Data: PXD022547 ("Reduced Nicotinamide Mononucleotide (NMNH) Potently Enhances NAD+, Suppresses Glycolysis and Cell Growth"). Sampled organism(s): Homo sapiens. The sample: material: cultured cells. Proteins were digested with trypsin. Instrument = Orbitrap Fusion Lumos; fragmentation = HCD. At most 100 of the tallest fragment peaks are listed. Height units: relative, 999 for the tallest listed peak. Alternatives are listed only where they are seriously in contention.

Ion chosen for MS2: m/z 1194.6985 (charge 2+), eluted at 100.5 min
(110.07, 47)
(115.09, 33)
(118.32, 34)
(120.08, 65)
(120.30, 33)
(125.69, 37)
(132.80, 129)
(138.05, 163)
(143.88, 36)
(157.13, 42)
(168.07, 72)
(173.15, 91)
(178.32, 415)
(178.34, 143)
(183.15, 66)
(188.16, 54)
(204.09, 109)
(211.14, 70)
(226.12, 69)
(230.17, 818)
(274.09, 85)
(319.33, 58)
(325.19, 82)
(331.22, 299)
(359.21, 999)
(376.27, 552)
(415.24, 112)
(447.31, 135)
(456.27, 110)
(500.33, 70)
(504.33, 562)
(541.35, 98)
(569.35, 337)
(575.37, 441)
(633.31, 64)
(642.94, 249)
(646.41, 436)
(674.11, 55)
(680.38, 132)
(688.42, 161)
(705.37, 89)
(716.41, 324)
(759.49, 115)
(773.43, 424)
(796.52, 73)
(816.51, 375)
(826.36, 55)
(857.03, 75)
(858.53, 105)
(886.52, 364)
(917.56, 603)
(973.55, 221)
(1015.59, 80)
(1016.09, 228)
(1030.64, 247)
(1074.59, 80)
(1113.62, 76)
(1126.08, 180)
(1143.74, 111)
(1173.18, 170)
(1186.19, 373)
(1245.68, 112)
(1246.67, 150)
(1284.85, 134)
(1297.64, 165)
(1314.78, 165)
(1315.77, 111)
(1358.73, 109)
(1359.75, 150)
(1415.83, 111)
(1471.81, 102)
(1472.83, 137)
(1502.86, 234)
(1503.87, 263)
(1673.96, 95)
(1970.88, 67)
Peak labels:
  376.27 y1 +K[TMT6plex]
  447.31 y2 +A
  504.33 y3 +G
  575.37 y4 +A
  646.41 y5 +A
  759.49 y6 +L
  816.51 y7 +G
  917.56 y8 +T
  1030.64 y9 +I
  1143.74 y10 +L
  1314.78 y12 +GN
  1415.83 y13 +T
  1502.86 y14 +S
  1015.59 y19(2+)
  359.21 b1 +[TMT6plex]-E
  456.27 b2 +P
  569.35 b3 +L
  716.41 b4 +F
  773.43 b5 +G
  886.52 b6 +I
  973.55 b7 +S
  1074.59 b8 +T
  1245.68 b10 +GN
  1358.73 b11 +L
  1471.81 b12 +I
  1113.62 b9-18
  331.22 a1
  541.35 a3
  688.42 a4
  858.53 a6
  1186.19 p-17(2+)
  183.15 internal PL-28
  211.14 internal PL
  120.08 Imm-F
  230.17 whole tag
  1246.67 b10+i
  1503.87 y14+i
Sequences that fit:
* [TMT6plex]-EPLFGISTGNLITGLAAGAK[TMT6plex] (prob. 99%)
Formula: C103[13C]8H184N24[15N]2O31
Intensity explained: 70%
Backbone bonds with an ion: 18 of 19
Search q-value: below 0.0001
Protein match: Carbamoyl-phosphate synthase [ammonia], mitochondrial (CPS1, P31327)
Location: 288-307
Order not fixed by the main ion series: G9-N10